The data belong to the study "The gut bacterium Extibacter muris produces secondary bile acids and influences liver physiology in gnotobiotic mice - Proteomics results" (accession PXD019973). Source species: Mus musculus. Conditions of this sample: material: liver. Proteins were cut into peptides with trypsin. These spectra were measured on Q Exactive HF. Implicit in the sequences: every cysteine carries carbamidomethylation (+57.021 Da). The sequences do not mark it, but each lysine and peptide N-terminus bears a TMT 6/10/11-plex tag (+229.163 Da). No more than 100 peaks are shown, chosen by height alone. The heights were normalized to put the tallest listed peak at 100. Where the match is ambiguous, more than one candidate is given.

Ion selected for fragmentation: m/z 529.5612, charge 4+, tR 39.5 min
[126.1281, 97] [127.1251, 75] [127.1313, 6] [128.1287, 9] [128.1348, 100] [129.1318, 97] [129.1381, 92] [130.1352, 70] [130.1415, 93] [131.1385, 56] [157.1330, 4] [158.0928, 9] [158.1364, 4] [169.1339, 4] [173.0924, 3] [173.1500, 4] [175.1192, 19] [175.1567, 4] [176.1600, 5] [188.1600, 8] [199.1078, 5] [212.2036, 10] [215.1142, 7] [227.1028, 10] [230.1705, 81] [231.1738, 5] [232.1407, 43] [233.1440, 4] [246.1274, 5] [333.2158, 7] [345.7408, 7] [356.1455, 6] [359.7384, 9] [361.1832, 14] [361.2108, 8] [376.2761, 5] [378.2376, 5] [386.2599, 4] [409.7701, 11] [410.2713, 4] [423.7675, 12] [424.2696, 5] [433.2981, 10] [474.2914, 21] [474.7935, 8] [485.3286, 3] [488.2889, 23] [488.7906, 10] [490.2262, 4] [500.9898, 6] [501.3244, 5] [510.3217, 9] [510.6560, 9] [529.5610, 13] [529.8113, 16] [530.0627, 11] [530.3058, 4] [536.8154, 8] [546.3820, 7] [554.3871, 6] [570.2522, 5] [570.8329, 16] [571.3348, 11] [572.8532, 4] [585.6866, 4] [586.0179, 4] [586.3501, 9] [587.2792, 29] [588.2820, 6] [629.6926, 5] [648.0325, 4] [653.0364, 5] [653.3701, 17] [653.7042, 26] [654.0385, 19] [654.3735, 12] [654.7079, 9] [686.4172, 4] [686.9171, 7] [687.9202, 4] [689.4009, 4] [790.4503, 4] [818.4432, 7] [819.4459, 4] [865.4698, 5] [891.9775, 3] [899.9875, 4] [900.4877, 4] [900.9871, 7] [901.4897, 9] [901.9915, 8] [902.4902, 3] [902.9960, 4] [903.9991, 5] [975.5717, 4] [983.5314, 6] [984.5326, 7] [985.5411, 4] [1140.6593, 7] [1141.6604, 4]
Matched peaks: 175.12: y1, 232.14: y2, 361.18: y3, 490.23: y4, 587.28: y5, 1140.66: y8, 570.83: y8^2, 361.21: b1, 359.74: b2^2, 423.77: b3^2, 975.57: b4, 488.29: b4^2, 536.82: b5^2, 586.35: b6^2, 510.32: b7^3, 585.69: b9^3, 158.09: y1-NH3, 215.11: y2-NH3, 570.25: y5-NH3, 333.22: a1, 529.56: parent^4, 356.15: internal-PEE, 554.39: internal-PVK, 230.17: tag ion, 126.13: reporter ion, 127.13: reporter ion, 127.13: reporter ion, 128.13: reporter ion, 128.13: reporter ion, 129.13: reporter ion, 129.14: reporter ion, 130.14: reporter ion, 130.14: reporter ion, 131.14: reporter ion, 231.17: tag ion isotope, 233.14: y2 isotope, 424.27: b3^2 isotope, 488.79: b4^2 isotope, 510.66: b7^3 isotope, 529.81: parent^4 isotope, 530.06: parent^4 2nd isotope, 571.33: y8^2 isotope, 586.02: b9^3 isotope, 588.28: y5 isotope, 1141.66: y8 isotope
Top hit: MKQEPVKPEEGR
Assignment confidence: 0.99
Modifications: only the fixed ones
Calculated monoisotopic mass: 2114.2126 Da
Share of listed intensity explained: 75%
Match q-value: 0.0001
From protein: Transforming protein RhoA (Rhoa, Q9QUI0)
Residues: 134-145
Stretches of unproven order: none